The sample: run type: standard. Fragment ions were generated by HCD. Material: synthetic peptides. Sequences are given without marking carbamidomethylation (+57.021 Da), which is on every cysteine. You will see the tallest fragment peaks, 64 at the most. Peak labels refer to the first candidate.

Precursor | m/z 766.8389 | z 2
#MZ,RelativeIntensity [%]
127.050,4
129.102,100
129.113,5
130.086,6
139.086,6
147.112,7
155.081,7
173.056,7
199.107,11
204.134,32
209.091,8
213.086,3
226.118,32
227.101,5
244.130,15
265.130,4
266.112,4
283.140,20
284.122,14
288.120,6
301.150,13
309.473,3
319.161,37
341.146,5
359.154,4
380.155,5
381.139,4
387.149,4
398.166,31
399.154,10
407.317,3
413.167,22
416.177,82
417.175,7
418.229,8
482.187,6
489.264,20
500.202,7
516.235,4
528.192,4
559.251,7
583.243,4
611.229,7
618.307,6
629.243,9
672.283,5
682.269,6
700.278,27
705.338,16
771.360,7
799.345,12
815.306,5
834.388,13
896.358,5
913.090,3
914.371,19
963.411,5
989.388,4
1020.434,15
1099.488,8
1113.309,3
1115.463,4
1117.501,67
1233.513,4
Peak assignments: 129.102 (y1-H2O) | 416.177 (b4) | 1117.501 (y11) | 319.161 (y3) | 204.134 (y2) | 398.166 (b4-H2O) | 413.167 (internal PGEE) | 489.264 (y5) | 283.140 (b3-H2O) | 705.338 (y7) | 244.130 (internal DK) | 1020.434 (y10) | 284.122 (b3-NH3) | 834.388 (y8) | 301.150 (b3) | 399.154 (b4-NH3) | 629.243 (internal PGEESE) | 418.229 (y4) | 1099.488 (y11-H2O) | 173.056 (b2) | 559.251 (y11++) | 147.112 (y1) | 500.202 (internal PGEES) | 155.081 (internal PG) | 618.307 (y6) | 682.269 (b7-NH3) | 130.086 (y1-NH3) | 288.120 (internal SEA) | 963.411 (y9) | 341.146 (b7-H2O++) | 359.154 (internal DKD) | 1115.463 (b11) | 213.086 (internal DP)
Candidate sequences: {"GDKDPGEESEAVDGK": "99%"}
Modified residues: none
Precursor error: -0.4 ppm
Intensity explained: 73%
Neutral mass: 1531.663 Da